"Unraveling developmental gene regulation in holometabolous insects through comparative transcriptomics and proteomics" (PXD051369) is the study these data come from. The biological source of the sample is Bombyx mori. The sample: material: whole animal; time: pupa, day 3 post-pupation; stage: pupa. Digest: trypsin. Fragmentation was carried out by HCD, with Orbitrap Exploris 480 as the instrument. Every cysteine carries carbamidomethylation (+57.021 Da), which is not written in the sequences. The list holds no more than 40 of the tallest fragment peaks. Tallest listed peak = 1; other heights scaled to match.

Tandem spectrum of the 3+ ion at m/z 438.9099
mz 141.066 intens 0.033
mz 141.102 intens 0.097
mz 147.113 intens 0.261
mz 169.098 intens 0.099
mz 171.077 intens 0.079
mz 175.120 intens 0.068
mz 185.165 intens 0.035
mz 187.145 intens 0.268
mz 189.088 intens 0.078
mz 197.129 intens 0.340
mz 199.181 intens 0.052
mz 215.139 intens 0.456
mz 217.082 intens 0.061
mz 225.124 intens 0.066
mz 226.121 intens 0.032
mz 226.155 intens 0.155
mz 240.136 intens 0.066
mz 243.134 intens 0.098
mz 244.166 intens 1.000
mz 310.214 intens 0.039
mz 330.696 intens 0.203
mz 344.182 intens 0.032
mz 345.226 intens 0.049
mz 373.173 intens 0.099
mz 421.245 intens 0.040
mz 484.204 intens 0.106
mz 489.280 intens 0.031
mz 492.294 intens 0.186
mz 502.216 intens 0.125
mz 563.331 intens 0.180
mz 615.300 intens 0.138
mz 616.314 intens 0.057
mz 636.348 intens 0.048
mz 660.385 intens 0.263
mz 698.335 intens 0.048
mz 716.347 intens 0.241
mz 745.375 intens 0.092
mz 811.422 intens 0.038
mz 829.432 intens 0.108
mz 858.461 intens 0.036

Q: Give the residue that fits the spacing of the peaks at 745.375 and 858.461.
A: The observed gap, 113.086, agrees with the residue mass of leucine or isoleucine (L/I), 113.084.

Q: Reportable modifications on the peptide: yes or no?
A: No.

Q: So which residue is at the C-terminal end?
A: Lysine (K).

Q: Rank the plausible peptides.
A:
1) ELLTLEEKDPK: almost certain, 99%

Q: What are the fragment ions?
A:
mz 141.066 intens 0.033 n/a
mz 141.102 intens 0.097 n/a
mz 147.113 intens 0.261 y1
mz 169.098 intens 0.099 n/a
mz 171.077 intens 0.079 n/a
mz 175.120 intens 0.068 n/a
mz 185.165 intens 0.035 n/a
mz 187.145 intens 0.268 n/a
mz 189.088 intens 0.078 n/a
mz 197.129 intens 0.340 n/a
mz 199.181 intens 0.052 n/a
mz 215.139 intens 0.456 a2
mz 217.082 intens 0.061 n/a
mz 225.124 intens 0.066 b2-H2O
mz 226.121 intens 0.032 n/a
mz 226.155 intens 0.155 y2-H2O
mz 240.136 intens 0.066 n/a
mz 243.134 intens 0.098 b2
mz 244.166 intens 1.000 y2
mz 310.214 intens 0.039 n/a
mz 330.696 intens 0.203 n/a
mz 344.182 intens 0.032 TLE internal
mz 345.226 intens 0.049 n/a
mz 373.173 intens 0.099 EKD internal
mz 421.245 intens 0.040 n/a
mz 484.204 intens 0.106 n/a
mz 489.280 intens 0.031 n/a
mz 492.294 intens 0.186 n/a
mz 502.216 intens 0.125 EEKD internal
mz 563.331 intens 0.180 n/a
mz 615.300 intens 0.138 n/a
mz 616.314 intens 0.057 n/a
mz 636.348 intens 0.048 n/a
mz 660.385 intens 0.263 n/a
mz 698.335 intens 0.048 n/a
mz 716.347 intens 0.241 n/a
mz 745.375 intens 0.092 y6
mz 811.422 intens 0.038 n/a
mz 829.432 intens 0.108 n/a
mz 858.461 intens 0.036 y7
Likely interfering peptide: TDPAFLGR (2+), giving y1 175.120, b2 217.082, y3 345.226, y4 492.294, y5 563.331, y6 660.385